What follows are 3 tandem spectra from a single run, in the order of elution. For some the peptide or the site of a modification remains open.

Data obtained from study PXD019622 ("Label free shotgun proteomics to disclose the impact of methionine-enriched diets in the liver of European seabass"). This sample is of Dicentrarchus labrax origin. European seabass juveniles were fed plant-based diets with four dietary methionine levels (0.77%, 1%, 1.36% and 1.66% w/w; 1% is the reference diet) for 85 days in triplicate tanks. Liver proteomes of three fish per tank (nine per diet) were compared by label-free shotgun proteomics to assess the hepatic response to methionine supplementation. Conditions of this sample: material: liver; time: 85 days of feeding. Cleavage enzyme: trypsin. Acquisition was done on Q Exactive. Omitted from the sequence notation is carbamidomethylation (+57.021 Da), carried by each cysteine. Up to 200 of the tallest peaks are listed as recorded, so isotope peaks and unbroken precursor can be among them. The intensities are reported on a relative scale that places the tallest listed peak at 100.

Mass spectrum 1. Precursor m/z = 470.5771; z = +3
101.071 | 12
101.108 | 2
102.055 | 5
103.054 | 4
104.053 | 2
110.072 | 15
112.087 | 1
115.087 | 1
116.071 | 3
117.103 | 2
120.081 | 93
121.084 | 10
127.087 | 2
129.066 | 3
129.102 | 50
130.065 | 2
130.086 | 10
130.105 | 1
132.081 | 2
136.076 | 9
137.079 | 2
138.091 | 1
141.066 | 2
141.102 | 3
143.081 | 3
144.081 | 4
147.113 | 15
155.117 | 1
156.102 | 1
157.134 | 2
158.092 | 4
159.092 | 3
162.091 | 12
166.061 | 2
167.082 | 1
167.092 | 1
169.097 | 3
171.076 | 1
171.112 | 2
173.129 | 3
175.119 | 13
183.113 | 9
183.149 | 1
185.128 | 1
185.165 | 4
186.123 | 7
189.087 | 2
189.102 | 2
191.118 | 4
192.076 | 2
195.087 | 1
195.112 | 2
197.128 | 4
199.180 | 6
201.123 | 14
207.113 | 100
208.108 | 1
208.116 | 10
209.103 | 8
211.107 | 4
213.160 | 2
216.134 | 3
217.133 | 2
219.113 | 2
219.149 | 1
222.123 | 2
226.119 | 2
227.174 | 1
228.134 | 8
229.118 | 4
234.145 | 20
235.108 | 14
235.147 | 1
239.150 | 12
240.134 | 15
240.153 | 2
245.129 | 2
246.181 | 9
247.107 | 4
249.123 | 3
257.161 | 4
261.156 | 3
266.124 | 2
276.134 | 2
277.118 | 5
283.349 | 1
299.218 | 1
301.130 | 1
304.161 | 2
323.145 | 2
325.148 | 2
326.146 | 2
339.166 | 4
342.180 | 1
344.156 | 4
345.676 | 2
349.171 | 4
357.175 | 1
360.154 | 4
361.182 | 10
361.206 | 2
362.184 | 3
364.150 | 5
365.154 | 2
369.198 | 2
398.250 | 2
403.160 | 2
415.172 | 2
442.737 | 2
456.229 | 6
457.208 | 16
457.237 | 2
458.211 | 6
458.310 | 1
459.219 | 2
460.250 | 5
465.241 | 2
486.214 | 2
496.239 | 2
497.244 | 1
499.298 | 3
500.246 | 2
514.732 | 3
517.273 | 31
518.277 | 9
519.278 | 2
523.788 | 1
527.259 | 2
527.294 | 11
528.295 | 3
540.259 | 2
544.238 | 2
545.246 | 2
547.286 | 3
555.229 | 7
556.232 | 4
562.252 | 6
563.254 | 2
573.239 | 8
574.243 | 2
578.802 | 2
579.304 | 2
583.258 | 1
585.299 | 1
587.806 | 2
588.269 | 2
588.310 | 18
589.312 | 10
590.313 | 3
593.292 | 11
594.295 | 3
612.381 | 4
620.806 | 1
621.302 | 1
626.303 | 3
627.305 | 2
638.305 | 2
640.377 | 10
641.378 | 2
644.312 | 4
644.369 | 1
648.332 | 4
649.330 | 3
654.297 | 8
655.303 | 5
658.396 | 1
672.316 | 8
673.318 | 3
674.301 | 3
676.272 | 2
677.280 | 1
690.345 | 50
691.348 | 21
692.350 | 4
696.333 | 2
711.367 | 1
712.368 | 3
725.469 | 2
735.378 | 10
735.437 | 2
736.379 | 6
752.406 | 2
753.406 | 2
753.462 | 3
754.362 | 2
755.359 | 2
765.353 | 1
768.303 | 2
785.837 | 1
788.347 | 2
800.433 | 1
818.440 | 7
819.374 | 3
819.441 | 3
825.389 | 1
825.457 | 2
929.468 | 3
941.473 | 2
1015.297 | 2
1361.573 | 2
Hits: no peptide assigned
Neutral mass: 1408.709 Da

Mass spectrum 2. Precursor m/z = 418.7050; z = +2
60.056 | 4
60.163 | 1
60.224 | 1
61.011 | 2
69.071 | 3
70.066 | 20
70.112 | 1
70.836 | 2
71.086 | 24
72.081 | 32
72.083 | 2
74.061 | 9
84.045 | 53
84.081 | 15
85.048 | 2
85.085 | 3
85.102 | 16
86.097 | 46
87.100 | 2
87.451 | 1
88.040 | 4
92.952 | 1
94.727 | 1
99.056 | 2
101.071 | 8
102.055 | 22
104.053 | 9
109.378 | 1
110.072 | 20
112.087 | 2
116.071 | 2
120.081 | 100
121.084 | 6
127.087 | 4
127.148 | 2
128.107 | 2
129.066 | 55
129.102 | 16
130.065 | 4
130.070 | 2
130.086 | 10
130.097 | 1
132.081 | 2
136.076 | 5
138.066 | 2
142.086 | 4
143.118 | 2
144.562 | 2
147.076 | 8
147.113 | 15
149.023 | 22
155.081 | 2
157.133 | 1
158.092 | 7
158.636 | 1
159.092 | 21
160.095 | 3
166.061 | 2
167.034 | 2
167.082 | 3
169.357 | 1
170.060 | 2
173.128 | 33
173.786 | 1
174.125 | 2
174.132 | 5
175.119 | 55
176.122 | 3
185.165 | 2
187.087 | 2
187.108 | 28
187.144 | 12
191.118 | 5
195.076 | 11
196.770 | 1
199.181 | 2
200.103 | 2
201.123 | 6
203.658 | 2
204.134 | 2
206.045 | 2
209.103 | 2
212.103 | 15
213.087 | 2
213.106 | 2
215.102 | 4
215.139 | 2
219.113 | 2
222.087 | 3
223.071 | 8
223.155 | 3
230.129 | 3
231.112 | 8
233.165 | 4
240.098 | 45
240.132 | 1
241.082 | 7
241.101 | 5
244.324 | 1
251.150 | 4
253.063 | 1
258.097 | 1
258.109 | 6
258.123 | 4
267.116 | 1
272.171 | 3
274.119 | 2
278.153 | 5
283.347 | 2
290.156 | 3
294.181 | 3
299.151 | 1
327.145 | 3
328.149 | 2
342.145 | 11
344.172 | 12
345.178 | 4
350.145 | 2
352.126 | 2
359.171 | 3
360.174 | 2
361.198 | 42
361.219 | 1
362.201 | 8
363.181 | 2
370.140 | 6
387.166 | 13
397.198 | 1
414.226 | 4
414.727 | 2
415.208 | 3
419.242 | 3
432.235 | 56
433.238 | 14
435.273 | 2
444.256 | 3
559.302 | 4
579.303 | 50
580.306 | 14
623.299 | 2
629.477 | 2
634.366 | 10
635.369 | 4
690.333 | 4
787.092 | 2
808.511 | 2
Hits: none found
Neutral mass: 835.395 Da

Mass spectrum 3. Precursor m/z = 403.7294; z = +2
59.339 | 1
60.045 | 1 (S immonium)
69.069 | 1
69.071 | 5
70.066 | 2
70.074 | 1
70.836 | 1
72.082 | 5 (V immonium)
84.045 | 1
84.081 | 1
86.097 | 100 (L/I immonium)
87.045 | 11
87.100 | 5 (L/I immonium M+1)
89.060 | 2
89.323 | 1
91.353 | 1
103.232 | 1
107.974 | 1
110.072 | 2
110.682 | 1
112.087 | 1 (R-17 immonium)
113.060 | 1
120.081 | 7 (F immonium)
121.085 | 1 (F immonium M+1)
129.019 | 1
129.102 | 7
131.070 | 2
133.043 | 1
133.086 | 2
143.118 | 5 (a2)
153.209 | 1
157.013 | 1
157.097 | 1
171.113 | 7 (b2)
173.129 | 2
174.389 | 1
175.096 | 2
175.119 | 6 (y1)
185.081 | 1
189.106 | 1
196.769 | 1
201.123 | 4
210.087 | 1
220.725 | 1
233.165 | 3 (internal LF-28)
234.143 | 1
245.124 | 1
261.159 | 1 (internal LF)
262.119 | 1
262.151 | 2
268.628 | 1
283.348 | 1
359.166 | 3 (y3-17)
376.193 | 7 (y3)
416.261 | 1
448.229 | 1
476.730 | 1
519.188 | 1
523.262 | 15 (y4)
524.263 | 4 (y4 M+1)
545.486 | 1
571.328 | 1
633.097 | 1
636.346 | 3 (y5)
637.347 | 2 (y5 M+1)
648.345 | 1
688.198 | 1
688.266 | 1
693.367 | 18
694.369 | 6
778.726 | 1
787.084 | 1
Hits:
#1 AVLFSNR [40%]
#2 LGLSFNR [15%]
More than one sequence is compatible with the scan.
Neutral mass: 805.444 Da